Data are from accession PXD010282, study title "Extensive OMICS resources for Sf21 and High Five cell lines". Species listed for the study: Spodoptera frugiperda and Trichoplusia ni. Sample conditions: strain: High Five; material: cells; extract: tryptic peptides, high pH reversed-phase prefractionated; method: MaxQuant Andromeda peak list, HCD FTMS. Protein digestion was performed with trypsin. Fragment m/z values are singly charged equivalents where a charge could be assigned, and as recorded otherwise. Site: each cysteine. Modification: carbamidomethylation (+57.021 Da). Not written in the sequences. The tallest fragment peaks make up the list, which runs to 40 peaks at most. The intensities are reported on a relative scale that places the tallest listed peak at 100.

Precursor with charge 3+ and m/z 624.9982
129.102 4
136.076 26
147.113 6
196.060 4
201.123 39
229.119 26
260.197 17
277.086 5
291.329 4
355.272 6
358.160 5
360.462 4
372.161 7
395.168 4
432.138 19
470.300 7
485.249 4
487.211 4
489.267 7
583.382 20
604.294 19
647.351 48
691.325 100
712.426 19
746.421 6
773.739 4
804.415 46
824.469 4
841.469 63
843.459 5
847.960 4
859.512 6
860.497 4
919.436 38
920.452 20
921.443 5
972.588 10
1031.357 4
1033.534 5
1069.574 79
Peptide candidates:
* KLLDLEELDLSDNDIK (99%)
Formula: C81H137N19O31
Theoretical neutral mass: 1871.9728 Da
Explained intensity: 74%
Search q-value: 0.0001
Observed mass: 1871.973 Da
Labelled peaks:
m/z 129.10: y1-H2O
m/z 147.11: y1
m/z 201.12: int. LS
m/z 229.12: int. LD
m/z 260.20: y2
m/z 355.27: b3
m/z 358.16: int. DLE
m/z 432.14: int. SDND
m/z 470.30: b4
m/z 489.27: y4
m/z 583.38: b5
m/z 604.29: y5
m/z 691.33: y6
m/z 712.43: b6
m/z 804.42: y7
m/z 841.47: b7
m/z 919.44: y8
m/z 1069.57: b9